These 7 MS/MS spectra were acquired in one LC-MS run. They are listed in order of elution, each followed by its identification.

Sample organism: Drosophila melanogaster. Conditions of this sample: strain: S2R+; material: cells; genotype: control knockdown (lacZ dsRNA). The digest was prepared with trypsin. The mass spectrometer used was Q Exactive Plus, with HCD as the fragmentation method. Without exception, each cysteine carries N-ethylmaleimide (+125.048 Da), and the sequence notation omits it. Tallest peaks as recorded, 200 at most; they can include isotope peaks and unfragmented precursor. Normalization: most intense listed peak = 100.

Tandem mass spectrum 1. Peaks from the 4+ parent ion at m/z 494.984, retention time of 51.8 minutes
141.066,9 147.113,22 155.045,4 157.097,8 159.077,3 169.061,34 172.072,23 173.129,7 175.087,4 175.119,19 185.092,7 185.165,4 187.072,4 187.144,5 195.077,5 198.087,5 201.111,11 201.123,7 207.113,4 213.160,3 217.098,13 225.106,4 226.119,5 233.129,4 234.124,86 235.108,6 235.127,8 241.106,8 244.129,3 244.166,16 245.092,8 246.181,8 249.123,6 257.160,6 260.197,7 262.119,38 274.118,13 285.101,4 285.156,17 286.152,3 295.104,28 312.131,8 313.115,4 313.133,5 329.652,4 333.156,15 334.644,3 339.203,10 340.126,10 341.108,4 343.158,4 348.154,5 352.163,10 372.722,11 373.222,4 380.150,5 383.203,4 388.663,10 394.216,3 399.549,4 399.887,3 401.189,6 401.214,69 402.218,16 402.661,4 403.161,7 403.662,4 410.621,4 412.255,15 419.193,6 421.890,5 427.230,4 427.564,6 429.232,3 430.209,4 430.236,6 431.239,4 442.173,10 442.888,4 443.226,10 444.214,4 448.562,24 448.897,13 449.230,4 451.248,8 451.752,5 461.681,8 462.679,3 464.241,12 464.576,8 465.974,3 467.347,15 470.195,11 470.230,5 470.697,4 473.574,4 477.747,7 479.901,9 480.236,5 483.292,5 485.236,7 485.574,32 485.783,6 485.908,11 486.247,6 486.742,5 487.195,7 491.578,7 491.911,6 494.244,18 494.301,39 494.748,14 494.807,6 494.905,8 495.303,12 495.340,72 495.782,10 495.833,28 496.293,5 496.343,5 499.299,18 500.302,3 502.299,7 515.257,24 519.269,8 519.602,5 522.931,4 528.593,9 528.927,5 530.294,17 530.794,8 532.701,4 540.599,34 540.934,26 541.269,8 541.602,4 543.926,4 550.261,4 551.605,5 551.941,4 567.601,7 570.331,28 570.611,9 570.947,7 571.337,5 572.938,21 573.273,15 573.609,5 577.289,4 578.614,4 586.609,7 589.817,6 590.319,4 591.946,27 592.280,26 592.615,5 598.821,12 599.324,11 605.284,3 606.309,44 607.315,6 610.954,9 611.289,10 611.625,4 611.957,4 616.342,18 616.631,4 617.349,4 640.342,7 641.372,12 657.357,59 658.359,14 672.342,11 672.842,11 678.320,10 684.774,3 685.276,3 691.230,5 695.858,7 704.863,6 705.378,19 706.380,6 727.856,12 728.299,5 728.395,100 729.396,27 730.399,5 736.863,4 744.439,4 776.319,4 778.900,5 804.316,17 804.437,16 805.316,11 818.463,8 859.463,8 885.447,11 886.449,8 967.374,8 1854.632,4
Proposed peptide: EGGNFEM(+15.99)HSLDKNQQVK
Chance of being right: 0.99
Not ruled out: none found
What each peak is:
169.061 b2-H2O
540.599 y13(3+)
540.934 y13(3+) iso1
448.562 y11(3+)
147.113 y1
616.342 y5
530.294 y9(2+)
448.897 y11(3+) iso1
727.856 y12-H2O(2+)
598.821 y10(2+)
672.842 y11(2+) iso1
599.324 y10(2+) iso1
372.722 y6(2+)
672.342 y11(2+)
340.126 b4-H2O
541.269 y13(3+) iso2
246.181 y2
859.463 y7
530.794 y9(2+) iso1
487.195 b5-H2O
491.578 y12(3+)
502.299 y4
640.342 y11-CH4SO(2+)
430.236 y7(2+)
704.863 y12-CH4SO(2+)
491.911 y12(3+) iso1
589.817 y10-H2O(2+)
399.549 y10(3+)
373.222 y6(2+) iso1
617.349 y5 iso1
590.319 y10-H2O(2+) iso1
736.863 y12(2+)
341.108 b4-NH3
449.230 y11(3+) iso2
744.439 y6
541.602 y13(3+) iso3
616.631 y16(3+)
578.614 y14(3+)
187.072 b2
399.887 y10(3+) iso1
159.077 a2

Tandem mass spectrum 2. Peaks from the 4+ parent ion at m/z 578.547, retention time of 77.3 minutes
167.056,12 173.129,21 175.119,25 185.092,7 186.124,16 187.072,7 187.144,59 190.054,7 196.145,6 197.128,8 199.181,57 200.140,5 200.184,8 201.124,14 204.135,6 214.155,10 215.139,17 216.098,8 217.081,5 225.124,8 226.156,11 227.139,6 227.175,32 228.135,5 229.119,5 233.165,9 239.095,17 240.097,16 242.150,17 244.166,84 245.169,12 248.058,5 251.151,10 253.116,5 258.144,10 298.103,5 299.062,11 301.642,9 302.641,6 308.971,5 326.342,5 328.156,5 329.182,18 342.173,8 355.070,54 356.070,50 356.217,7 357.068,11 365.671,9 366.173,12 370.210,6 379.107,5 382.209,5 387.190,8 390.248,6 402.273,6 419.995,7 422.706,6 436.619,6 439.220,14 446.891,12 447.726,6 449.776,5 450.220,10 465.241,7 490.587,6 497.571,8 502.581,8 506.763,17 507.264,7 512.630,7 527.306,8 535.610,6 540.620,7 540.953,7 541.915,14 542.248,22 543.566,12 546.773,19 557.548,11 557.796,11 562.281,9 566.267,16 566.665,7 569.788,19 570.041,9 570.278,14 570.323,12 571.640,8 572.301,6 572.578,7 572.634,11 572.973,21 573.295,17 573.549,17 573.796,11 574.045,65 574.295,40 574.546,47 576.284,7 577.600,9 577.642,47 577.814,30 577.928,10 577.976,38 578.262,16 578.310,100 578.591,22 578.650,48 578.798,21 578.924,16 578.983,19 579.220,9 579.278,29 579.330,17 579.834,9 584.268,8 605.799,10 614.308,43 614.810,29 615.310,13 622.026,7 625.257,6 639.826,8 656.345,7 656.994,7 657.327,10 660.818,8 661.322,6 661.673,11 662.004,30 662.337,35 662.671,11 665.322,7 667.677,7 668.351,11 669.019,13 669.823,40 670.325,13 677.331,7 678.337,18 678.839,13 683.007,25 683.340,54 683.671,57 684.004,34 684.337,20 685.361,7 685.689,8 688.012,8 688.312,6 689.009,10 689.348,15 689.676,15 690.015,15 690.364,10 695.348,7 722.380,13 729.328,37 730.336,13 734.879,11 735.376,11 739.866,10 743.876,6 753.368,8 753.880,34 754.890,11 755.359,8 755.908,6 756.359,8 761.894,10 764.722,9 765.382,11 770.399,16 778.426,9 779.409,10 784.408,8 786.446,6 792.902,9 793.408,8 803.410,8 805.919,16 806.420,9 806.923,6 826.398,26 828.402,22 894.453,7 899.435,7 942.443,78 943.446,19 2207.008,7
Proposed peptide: QESEKVAALQSQLDQEHSKR
Chance of being right: 0.99
Not ruled out: none found
What each peak is:
574.045 prec-H2O(4+)
683.340 b6-H2O
574.546 prec-NH3(4+) iso1
614.308 y10(2+)
669.823 y11-NH3(2+)
574.295 prec-NH3(4+)
614.810 y10(2+) iso1
826.398 b8-NH3
175.119 y1
684.337 b6-H2O iso1
678.337 y11(2+)
329.182 internal LQS
506.763 y8(2+)
242.150 internal VAA
805.919 y14(2+)
770.399 y13(2+)
670.325 y11-NH3(2+) iso1
615.310 y10(2+) iso2
678.839 y11(2+) iso1
735.376 y12(2+) iso1
734.879 y12(2+)
450.220 y7(2+)
605.799 y10-NH3(2+)
562.281 y9-NH3(2+)
806.420 y14(2+) iso1
301.642 b5(2+)
784.408 y6
342.173 b6-H2O(2+)
685.689 y18(3+) iso1
527.306 y4
584.268 b5-H2O
755.359 b7-NH3
899.435 y7
685.361 y18(3+)
656.345 y5
507.264 y8(2+) iso1
390.248 y3
806.923 y14(2+) iso2

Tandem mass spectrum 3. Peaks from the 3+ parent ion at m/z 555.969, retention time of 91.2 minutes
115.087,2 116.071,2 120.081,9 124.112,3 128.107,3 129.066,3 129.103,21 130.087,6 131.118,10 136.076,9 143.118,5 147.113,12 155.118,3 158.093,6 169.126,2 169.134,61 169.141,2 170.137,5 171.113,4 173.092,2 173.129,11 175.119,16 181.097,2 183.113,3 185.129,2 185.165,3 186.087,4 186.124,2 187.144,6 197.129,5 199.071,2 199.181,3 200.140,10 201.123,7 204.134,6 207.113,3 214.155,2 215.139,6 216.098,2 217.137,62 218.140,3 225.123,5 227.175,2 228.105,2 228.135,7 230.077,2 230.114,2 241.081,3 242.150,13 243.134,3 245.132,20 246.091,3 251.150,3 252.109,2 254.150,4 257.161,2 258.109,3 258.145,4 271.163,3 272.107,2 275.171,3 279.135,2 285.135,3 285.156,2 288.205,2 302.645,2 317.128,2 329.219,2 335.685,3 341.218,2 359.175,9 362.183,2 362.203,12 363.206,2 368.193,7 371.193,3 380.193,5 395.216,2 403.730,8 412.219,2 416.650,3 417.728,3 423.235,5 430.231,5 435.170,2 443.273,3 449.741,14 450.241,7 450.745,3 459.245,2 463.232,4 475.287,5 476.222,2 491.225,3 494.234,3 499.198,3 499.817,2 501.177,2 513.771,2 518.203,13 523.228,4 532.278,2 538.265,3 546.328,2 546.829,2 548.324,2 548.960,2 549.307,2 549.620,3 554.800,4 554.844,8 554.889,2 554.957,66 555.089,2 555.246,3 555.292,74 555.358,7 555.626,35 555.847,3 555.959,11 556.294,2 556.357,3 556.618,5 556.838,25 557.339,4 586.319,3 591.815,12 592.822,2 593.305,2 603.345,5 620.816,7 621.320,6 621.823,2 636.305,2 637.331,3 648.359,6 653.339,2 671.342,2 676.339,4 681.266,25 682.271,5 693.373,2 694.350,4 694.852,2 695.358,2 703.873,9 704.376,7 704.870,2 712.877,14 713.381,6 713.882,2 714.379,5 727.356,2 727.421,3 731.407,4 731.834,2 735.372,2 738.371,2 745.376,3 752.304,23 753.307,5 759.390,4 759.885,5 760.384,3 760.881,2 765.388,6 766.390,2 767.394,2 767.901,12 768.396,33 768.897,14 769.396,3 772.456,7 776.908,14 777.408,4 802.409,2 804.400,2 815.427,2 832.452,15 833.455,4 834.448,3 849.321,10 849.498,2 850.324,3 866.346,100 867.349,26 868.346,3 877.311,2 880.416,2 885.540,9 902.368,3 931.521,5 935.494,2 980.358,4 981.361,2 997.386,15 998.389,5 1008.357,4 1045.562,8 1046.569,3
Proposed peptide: IQELHNVTQQLSQK
Chance of being right: 0.99
Not ruled out: none found
What each peak is:
768.396 y13-NH3(2+)
129.103 y1-H2O
832.452 y7
768.897 y13-NH3(2+) iso1
776.908 y13(2+)
712.877 y12(2+)
242.150 b2
147.113 y1
767.901 y13-H2O(2+)
362.203 y3
591.815 y10(2+)
703.873 y12-H2O(2+)
1045.562 y9
704.376 y12-H2O(2+) iso1
368.193 b6(2+)
130.087 y1-NH3
713.381 y12(2+) iso1
648.359 y11(2+)
475.287 y4
931.521 y8
603.345 y5
225.123 b2-NH3
380.193 internal ELH
731.407 y6
833.455 prec(2+)
777.408 y13(2+) iso1
258.145 y2-NH3
371.193 b3
275.171 y2
417.728 b7(2+)
586.319 y5-NH3
769.396 y13-NH3(2+) iso2
494.234 internal ELHN
1046.569 y9 iso1
214.155 a2
459.245 b8-H2O(2+)
362.183 internal ELH-H2O
735.372 b6
713.882 y12(2+) iso2
173.092 y3-NH3(2+)
257.161 y2-H2O
363.206 y3 iso1
815.427 y7-NH3
935.494 b8
532.278 b9(2+)
Looks chimeric with: LMNAYCDR [z=2] - y1 175.119, b2 245.132, b3 359.175, y3 518.203, y4 681.266, y5 752.304, y6 866.346, y7 997.386

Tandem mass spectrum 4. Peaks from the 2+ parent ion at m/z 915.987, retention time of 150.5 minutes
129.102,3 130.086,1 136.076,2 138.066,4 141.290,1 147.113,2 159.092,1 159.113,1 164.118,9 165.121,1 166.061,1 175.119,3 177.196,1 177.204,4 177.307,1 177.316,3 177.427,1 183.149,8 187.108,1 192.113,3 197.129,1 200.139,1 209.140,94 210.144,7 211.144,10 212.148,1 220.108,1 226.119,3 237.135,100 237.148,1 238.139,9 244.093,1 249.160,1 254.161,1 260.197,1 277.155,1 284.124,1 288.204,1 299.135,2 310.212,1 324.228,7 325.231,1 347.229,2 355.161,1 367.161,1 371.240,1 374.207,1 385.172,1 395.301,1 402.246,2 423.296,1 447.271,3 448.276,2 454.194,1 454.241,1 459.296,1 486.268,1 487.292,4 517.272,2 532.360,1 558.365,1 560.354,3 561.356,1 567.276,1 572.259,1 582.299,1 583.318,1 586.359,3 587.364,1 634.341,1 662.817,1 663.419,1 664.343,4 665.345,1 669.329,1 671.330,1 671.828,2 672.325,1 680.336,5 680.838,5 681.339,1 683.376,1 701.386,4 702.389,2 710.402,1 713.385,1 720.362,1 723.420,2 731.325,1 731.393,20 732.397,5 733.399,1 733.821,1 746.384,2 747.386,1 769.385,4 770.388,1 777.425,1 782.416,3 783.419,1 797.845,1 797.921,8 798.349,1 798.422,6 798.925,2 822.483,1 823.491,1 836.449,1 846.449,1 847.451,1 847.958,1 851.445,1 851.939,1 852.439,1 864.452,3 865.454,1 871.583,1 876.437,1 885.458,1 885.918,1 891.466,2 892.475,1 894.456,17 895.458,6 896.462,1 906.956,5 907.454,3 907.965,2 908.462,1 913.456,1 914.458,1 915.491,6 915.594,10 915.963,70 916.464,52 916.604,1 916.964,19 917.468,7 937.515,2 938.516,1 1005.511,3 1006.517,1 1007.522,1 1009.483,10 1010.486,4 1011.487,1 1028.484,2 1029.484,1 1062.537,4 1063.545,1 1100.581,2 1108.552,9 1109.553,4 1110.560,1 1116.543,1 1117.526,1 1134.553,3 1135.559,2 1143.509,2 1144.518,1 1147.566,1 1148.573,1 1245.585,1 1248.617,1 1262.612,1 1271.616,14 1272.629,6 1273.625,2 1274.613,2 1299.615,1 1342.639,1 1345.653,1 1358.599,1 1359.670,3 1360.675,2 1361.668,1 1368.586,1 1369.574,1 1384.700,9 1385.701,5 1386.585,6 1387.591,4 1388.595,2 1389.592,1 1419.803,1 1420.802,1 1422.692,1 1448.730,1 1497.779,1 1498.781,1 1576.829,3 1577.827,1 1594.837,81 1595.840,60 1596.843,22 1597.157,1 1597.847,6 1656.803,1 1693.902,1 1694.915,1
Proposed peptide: HVPIIYVDYPGETSLK
Chance of being right: 0.99
Not ruled out: none found
What each peak is:
237.135 b2
209.140 a2
1594.837 y14
1595.840 y14 iso1
1596.843 y14 iso2
731.393 y7
894.456 y8
1271.616 y11
1009.483 y9
211.144 internal PI
1384.700 y12
1108.552 y10
238.139 b2 iso1
797.921 y14(2+)
183.149 internal PI-CO
324.228 internal PII
210.144 a2 iso1
1272.629 y11 iso1
798.422 y14(2+) iso1
1597.847 y14 iso3
895.458 y8 iso1
1385.701 y12 iso1
732.397 y7 iso1
487.292 internal PIIY
1109.553 y10 iso1
701.386 internal PIIYVD
1010.486 y9 iso1
1576.829 y14-H2O
586.359 internal PIIYV
129.102 y1-H2O
447.271 b4
560.354 b5
147.113 y1
1273.625 y11 iso2
702.389 internal PIIYVD iso1
723.420 b6
136.076 Y immonium
798.925 y14(2+) iso2
1100.581 b9
937.515 b8
347.229 y3
130.086 y1-NH3
1497.779 y13
325.231 internal PII iso1
1110.560 y10 iso2
847.451 y15(2+)
587.364 internal PIIYV iso1
733.399 y7 iso2
1577.827 y14-H2O iso1
249.160 internal IY-CO
1498.781 y13 iso1
1011.487 y9 iso2
896.462 y8 iso2
713.385 y7-H2O
212.148 internal PI iso1
260.197 y2
1694.915 y15 iso1
197.129 internal VP
277.155 internal IY
822.483 b7
634.341 y6
532.360 a5
1693.902 y15
847.958 y15(2+) iso1
423.296 internal VPII
938.516 b8 iso1
823.491 b7 iso1
385.172 internal PGET
561.356 b5 iso1
284.124 internal PGE
310.212 internal VPI

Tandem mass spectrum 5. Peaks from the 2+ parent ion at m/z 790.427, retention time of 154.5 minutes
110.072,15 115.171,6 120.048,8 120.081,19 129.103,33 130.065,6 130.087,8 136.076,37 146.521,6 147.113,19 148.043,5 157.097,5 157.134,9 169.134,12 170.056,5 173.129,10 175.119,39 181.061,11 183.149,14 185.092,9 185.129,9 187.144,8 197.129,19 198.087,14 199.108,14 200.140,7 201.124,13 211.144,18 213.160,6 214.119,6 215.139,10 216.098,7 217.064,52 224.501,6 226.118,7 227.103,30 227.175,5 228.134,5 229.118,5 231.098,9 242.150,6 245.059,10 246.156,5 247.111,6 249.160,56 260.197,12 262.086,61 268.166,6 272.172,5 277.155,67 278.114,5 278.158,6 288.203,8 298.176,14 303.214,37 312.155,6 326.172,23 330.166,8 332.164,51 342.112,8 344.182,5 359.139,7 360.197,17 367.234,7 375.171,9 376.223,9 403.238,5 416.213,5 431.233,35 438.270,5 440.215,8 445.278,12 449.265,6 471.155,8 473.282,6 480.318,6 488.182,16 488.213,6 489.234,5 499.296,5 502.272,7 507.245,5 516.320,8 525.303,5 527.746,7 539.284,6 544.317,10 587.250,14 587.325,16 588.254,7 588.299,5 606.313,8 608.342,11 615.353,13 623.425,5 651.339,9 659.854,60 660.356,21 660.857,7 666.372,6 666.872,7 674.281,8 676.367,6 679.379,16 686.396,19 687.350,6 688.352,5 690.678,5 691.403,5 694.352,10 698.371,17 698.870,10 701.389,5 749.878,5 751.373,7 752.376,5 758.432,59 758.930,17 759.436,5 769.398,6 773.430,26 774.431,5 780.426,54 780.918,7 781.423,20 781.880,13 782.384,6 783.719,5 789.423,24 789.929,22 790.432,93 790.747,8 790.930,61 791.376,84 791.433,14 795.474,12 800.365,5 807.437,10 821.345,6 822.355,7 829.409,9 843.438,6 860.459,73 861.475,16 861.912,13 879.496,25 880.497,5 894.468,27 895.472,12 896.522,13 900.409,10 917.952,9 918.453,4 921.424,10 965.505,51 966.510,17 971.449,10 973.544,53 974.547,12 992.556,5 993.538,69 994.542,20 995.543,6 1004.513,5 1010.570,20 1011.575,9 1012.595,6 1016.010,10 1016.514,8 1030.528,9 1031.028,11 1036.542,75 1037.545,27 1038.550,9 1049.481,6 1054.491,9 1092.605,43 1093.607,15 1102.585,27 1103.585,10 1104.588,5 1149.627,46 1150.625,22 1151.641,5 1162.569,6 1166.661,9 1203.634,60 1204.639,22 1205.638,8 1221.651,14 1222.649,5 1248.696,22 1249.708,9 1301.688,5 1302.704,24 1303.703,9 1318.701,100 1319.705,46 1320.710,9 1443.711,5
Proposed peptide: ALM(+15.99)VLAASLEFDKR
Chance of being right: 0.99
Not ruled out: none found
What each peak is:
790.432 prec(2+)
1036.542 y9
790.930 prec(2+) iso1
758.432 prec-CH4SO(2+)
332.164 b3
965.505 y8
1149.627 y10
175.119 y1
303.214 y2
431.233 b4
1037.545 y9 iso1
894.468 y7
773.430 b8
1248.696 y11
1150.625 y10 iso1
686.396 b7
120.081 F immonium
966.510 y8 iso1
698.371 y12(2+)
758.930 prec-CH4SO(2+) iso1
791.433 prec(2+) iso2
615.353 b6
895.472 y7 iso1
698.870 y12(2+) iso1
694.352 y5
544.317 b5
807.437 y6
185.129 b2
1038.550 y9 iso2
157.134 a2
1249.708 y11 iso1
330.166 internal SLE
516.320 a5
666.872 y12-CH4SO(2+) iso1
367.234 b4-CH4SO
268.166 b3-CH4SO
312.155 internal SLE-H2O
480.318 b5-CH4SO
666.372 y12-CH4SO(2+)
403.238 a4
774.431 b8 iso1
759.436 prec-CH4SO(2+) iso2
Looks chimeric with: YLVTELSSVNINAR [z=2] - y2 246.156, b2 277.155, y3 360.197, b3 376.223, y4 473.282, y5 587.325, b5 606.313, y8 860.459, y9 973.544, y10 1102.585, y11 1203.634, y12 1302.704

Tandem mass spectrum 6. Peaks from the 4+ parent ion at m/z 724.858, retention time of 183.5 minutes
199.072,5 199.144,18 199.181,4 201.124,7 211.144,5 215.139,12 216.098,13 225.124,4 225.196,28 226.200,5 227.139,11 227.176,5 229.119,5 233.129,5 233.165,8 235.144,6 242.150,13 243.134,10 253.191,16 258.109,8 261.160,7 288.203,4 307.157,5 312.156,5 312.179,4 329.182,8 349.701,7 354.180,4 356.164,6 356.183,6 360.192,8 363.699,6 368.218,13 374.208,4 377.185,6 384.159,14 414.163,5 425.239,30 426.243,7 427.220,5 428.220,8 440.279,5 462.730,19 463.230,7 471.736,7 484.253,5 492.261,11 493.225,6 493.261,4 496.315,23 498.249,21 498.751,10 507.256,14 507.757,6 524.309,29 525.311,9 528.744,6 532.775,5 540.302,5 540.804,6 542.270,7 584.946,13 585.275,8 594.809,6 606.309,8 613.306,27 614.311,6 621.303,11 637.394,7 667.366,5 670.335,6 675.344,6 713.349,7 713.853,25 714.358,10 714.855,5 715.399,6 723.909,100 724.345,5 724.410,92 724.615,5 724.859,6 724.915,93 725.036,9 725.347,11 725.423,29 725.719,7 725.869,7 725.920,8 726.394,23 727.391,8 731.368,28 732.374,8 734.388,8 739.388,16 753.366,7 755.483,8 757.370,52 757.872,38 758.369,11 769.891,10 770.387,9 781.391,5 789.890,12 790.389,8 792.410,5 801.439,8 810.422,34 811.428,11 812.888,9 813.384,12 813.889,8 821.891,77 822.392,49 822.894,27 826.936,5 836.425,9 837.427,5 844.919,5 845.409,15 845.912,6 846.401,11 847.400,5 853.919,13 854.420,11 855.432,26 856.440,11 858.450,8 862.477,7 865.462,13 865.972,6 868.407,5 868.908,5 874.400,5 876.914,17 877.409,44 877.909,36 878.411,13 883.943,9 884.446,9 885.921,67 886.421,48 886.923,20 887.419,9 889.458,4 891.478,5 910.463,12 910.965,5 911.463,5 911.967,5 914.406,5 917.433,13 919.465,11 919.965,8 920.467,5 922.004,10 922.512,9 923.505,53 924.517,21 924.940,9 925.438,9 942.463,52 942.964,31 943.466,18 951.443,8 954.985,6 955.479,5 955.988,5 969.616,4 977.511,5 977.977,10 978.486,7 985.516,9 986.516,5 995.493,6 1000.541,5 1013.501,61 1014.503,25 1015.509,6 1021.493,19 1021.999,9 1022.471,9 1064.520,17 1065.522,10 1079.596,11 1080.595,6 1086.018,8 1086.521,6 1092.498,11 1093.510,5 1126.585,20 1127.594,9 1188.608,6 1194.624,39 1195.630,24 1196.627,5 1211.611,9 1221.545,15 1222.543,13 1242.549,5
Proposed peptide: ERQQALESALQESSQFSDKLEGM(+15.99)LR
Chance of being right: 0.99
Not ruled out: none found
What each peak is:
821.891 y14(2+)
885.921 y15(2+)
1013.501 b9
757.370 y13(2+)
942.463 b8
822.392 y14(2+) iso1
886.421 y15(2+) iso1
877.409 y15-NH3(2+)
757.872 y13(2+) iso1
877.909 y15-NH3(2+) iso1
822.894 y14(2+) iso2
613.306 b5
855.432 b7
713.853 y12(2+)
1014.503 b9 iso1
498.249 b9-H2O(2+)
886.923 y15(2+) iso2
1126.585 b10
1021.493 y18(2+)
462.730 b8-H2O(2+)
943.466 b8 iso1
876.914 y15-H2O(2+)
507.256 b9(2+)
853.919 y15-CH4SO(2+)
216.098 internal SQ
242.150 internal LQ
878.411 y15-NH3(2+) iso2
789.890 y14-CH4SO(2+)
215.139 internal LE-CO
813.384 y14-NH3(2+)
758.369 y13(2+) iso2
854.420 y15-CH4SO(2+) iso1
621.303 y5
492.261 y4
856.440 b7 iso1
714.358 y12(2+) iso1
243.134 internal LE
977.977 y17(2+)
498.751 b9-H2O(2+) iso1
1127.594 b10 iso1
1211.611 y10
887.419 y15(2+) iso3
812.888 y14-H2O(2+)
1021.999 y18(2+) iso1
790.389 y14-CH4SO(2+) iso1
428.220 b7(2+)
606.309 y10(2+)
258.109 internal QE
734.388 y6
1086.018 y19(2+)
813.889 y14-NH3(2+) iso1
471.736 b8(2+)
978.486 y17(2+) iso1
463.230 b8-H2O(2+) iso1
862.477 y7
542.270 b4
1086.521 y19(2+) iso1
670.335 y11(2+)
724.859 prec(4+)
614.311 b5 iso1
1015.509 b9 iso2
363.699 b6(2+)
995.493 b9-H2O
507.757 b9(2+) iso1
532.775 y9(2+)
977.511 y8
1000.541 y9-CH4SO
307.157 b5(2+)
714.855 y12(2+) iso2
288.203 y2
493.261 y4 iso1
225.124 internal LE-H2O

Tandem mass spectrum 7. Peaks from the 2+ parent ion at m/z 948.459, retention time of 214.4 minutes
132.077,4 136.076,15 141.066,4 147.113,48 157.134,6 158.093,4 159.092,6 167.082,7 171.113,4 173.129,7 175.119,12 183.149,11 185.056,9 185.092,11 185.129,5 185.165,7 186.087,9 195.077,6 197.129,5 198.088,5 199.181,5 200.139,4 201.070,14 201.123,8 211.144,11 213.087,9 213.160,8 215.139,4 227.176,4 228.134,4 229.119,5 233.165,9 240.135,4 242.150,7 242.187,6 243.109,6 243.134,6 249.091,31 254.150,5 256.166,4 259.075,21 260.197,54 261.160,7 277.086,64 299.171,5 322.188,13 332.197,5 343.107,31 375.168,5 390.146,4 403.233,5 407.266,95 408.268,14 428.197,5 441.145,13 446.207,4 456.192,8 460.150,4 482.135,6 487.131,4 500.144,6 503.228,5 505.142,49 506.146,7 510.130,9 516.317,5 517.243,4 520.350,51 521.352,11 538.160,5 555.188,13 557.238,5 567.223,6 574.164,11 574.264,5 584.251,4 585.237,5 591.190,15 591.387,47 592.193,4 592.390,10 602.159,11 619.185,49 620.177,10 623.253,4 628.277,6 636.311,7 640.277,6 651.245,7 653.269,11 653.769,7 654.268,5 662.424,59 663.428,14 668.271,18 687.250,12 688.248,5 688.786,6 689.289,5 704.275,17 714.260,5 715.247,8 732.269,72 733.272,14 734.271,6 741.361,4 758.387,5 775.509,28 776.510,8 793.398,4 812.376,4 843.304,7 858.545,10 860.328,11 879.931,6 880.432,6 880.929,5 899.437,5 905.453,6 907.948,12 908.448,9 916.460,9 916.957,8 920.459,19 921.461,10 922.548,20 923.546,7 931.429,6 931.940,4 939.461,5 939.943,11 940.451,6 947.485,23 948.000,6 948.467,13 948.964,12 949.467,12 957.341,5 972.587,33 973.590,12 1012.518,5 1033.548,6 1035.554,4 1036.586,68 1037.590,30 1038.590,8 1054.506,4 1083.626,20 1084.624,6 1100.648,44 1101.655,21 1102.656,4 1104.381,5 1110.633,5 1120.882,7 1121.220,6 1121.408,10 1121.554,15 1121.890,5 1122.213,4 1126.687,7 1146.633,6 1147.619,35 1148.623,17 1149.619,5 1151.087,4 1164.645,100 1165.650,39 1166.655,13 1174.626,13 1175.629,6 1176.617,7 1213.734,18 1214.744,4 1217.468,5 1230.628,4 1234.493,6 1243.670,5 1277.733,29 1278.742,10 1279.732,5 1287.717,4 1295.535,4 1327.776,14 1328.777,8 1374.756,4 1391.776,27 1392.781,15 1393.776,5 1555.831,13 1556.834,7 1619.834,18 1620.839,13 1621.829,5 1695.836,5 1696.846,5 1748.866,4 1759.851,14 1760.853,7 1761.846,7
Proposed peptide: M(+15.99)ECNIQNM(+15.99)IAALFLK
Chance of being right: 0.99
Not ruled out: none found
What each peak is:
1164.645 y10
407.266 y3
732.269 b5
1036.586 y9
277.086 b2
662.424 y6
260.197 y2
520.350 y4
619.185 b4
505.142 b3
147.113 y1
591.387 y5
1100.648 y10-CH4SO
1165.650 y10 iso1
1147.619 y10-NH3
972.587 y9-CH4SO
343.107 internal CN
249.091 a2
1037.590 y9 iso1
1277.733 y11
775.509 y7
1391.776 y12
259.075 b2-H2O
1101.655 y10-CH4SO iso1
922.548 y8
1213.734 y11-CH4SO
668.271 b5-CH4SO
1619.834 y13
1148.623 y10-NH3 iso1
704.275 a5
1392.781 y12 iso1
591.190 a4
733.272 b5 iso1
663.428 y6 iso1
1327.776 y12-CH4SO
408.268 y3 iso1
1555.831 y13-CH4SO
441.145 b3-CH4SO
1166.655 y10 iso2
1620.839 y13 iso1
555.188 b4-CH4SO
973.590 y9-CH4SO iso1
521.352 y4 iso1
939.943 prec-NH3(2+)
602.159 b4-NH3
860.328 b6
1278.742 y11 iso1
858.545 y8-CH4SO
592.390 y5 iso1
1121.408 b8
916.460 prec-CH4SO(2+)
233.165 internal LF-CO
213.087 b2-CH4SO
456.192 internal CNI
715.247 b5-NH3
776.510 y7 iso1
1038.590 y9 iso2
1328.777 y12-CH4SO iso1
916.957 prec-CH4SO(2+) iso1
1556.834 y13-CH4SO iso1
506.146 b3 iso1
923.546 y8 iso1
261.160 internal LF
242.150 internal IQ
843.304 b6-NH3
243.109 internal QN
242.187 y2-H2O
157.134 internal IA-CO
734.271 b5 iso2
940.451 prec-NH3(2+) iso1
1234.493 b9
1217.468 b9-NH3
714.260 b5-H2O
939.461 prec-H2O(2+)
403.233 internal AALF
1149.619 y10-NH3 iso2
375.168 internal NM(+15.99)I
1104.381 b8-NH3
503.228 internal IQNM(+15.99)
957.341 b7-NH3
1393.776 y12 iso2
332.197 internal ALF
185.129 internal IA
585.237 internal ECNI
228.134 internal NI
1214.744 y11-CH4SO iso1
1102.656 y10-CH4SO iso2
1374.756 y12-NH3
487.131 b3-H2O
200.139 internal NI-CO
390.146 internal QNM(+15.99)
256.166 internal IAA
446.207 internal NM(+15.99)IA
592.193 a4 iso1
1748.866 y14
584.251 internal CNIQ